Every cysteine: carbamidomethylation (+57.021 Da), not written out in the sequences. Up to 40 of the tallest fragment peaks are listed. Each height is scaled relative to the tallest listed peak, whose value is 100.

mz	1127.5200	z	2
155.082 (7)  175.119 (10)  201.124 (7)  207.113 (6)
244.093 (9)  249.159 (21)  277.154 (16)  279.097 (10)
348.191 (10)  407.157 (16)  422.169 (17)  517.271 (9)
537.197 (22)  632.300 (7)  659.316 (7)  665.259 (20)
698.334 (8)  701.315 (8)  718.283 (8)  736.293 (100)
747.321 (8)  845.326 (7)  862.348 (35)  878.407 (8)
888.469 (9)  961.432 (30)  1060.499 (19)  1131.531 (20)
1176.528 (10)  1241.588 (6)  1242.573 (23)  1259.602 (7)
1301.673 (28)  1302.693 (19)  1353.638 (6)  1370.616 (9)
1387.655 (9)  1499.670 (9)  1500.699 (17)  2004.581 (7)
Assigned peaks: {"b6-H2O": 736.293, "y8": 862.348, "y9": 961.432, "y12-NH3": 1242.573, "b4-H2O": 537.197, "b5-H2O": 665.259, "y11": 1131.531, "y10": 1060.499, "b3-H2O": 422.169, "internal-YDQ": 407.157, "internal-YD": 279.097, "b10-H2O": 1176.528, "y5": 517.271, "y13": 1387.655, "y13-NH3": 1370.616, "internal-DQ": 244.093, "y7": 747.321, "y12": 1259.602, "y6": 632.300, "y2-NH3": 201.124, "y8-NH3": 845.326, "y12-H2O": 1241.588}
Proposed peptide: Q[Deamidated]FYDQALQQAVVDDDANNAK
Posterior probability: 85%
Alternatives: something else [15%]
Modifications: deamidation on Q1
Elemental formula: C96H144N26O37
Calculated monoisotopic mass: 2253.0186 Da
Precursor mass error: +3.0 ppm
Intensity explained: 66%
Bond coverage: 9 of 19
Source protein: CD81 antigen (CD81, P60033)
Residues: 125-144
Order not shown by the fragments: Q1-L7, A16-K20

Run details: The sample analysed here came from Homo sapiens. The sample: material: colon mucosa biopsy (sigmoid); clinical group: ulcerative colitis (non-inflamed tissue); method: nanoLC C18, Q Exactive Plus, positive DDA, label-free. Digestion of the proteins employed trypsin. These are HCD spectra.